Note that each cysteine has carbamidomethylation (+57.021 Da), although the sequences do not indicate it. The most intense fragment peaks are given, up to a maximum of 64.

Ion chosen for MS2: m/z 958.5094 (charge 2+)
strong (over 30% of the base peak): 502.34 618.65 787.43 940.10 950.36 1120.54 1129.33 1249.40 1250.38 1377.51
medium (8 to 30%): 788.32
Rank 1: APELQQEAVYGLTEVLR
Chance of being right: 90%
Mods: none | Error: -0.4 ppm | Bond coverage: 5 of 16 | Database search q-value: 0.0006
Peak identities:
y7 787.43
y7 13C 788.32
y8 950.36
y10 1120.54
b10 1129.33
y11 1249.40
y11 13C 1250.38
y12 1377.51

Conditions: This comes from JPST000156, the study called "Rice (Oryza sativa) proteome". Taxonomy: Oryza sativa. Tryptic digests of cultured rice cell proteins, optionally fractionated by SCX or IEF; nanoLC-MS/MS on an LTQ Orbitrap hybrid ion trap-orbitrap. Experimental condition: material: undifferentiated cultured cells; extract: tryptic digest. The digestion used trypsin. Instrument: LTQ Orbitrap. MS2 resolution: low (0.5 m/z tolerance).